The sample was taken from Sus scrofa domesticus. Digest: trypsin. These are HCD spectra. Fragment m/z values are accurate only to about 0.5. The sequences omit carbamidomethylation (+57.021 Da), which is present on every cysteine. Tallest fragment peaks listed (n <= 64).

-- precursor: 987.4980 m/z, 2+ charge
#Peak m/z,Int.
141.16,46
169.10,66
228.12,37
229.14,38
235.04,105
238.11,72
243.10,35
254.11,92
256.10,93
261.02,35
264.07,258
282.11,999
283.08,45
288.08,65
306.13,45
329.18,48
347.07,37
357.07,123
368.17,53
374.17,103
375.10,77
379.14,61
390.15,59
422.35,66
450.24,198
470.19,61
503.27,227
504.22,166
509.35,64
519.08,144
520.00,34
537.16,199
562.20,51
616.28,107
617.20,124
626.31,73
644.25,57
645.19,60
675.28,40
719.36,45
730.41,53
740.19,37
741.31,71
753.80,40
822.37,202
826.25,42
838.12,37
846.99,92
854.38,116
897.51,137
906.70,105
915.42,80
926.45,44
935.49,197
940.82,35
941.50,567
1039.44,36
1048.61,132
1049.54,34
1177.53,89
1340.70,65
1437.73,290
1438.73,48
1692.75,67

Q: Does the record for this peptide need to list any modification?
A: No modifications to list.

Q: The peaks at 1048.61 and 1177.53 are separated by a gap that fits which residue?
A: Gap: 128.92 | Match: glutamate (E) | Residue mass: 129.04

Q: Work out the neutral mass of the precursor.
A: Using (m/z − 1.00728) × 2, the mass is 1972.981 Da.

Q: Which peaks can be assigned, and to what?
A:
a3: 254.11
b3-H2O: 264.07
b3: 282.11
b4: 379.14
a5: 422.35
b5: 450.24
a6: 509.35
b6-H2O: 519.08
b6-H2O isotope: 520.00
b6: 537.16
y5: 562.20
b7-H2O: 616.28
y6: 675.28
y12++: 719.36
y7: 822.37
y15++: 846.99
y16-H2O++: 906.70
y16++: 915.42
b9: 926.45
y8: 935.49
b10: 1039.44
y9: 1048.61
y9 isotope: 1049.54
y10: 1177.53
y11: 1340.70
y12: 1437.73
y12 isotope: 1438.73
y15: 1692.75

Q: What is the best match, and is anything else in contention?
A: SGHPASPYEIIFLRDSQG
Confidence: 90%

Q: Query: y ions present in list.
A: y5, y6, y7, y8, y9, y10, y11, y12, y15 and y16.

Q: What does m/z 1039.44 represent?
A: m/z: 1039.44 | Ion: b10 | Description: the first 10 residues (SGHPASPYEI), charge 1+

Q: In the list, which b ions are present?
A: b3, b4, b5, b6, b9 and b10.

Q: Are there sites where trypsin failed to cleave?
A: Total missed: 1 (after R14).